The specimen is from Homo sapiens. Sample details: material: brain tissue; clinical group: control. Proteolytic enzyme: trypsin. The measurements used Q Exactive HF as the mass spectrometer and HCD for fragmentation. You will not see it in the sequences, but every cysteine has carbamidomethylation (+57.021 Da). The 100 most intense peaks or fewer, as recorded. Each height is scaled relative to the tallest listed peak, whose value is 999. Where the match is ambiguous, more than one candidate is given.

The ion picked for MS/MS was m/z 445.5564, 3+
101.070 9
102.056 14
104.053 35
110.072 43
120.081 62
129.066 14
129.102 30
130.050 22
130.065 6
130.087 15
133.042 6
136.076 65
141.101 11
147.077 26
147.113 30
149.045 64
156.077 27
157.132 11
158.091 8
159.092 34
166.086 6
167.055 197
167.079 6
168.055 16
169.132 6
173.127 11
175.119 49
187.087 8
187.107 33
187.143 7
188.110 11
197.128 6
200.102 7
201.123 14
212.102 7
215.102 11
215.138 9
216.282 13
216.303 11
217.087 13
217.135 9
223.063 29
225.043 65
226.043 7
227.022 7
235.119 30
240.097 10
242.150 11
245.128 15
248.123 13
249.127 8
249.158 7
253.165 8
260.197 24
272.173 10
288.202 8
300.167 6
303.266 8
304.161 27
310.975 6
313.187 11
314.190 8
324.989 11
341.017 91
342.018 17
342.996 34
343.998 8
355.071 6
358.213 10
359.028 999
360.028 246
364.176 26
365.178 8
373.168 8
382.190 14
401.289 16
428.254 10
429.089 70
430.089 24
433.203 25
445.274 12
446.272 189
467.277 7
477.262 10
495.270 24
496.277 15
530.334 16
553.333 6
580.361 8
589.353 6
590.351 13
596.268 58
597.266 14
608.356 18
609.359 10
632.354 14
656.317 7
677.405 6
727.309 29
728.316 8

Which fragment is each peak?
175.119 [y1], 304.161 [y2], 433.203 [y3], 596.268 [y4], 727.309 [y5], 235.119 [b2], 382.190 [b3], 495.270 [b4], 608.356 [b5], 158.091 [y1-NH3], 364.176 [b3-H2O], 477.262 [b4-H2O], 590.351 [b5-H2O], 467.277 [a4], 580.361 [a5], 358.213 [int. PFI], 102.056 [immonium E], 104.053 [immonium M], 110.072 [immonium H], 120.081 [immonium F], 136.076 [immonium Y], 365.178 [b3-H2O isotope], 496.277 [b4 isotope], 597.266 [y4 isotope], 609.359 [b5 isotope], 728.316 [y5 isotope]

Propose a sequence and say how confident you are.
HPFILMYEER
Assignment confidence: 0.99

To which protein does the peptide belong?
Dual specificity mitogen-activated protein kinase kinase 4 (MAP2K4, P45985), residues 364 to 373.

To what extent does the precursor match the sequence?
Error -1.1 ppm vs. calculated m/z 445.5569.

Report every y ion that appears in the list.
y1, y2, y3, y4 and y5.

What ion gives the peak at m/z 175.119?
That's y1 at m/z 175.119, in other words the last residue (R), charge 1+.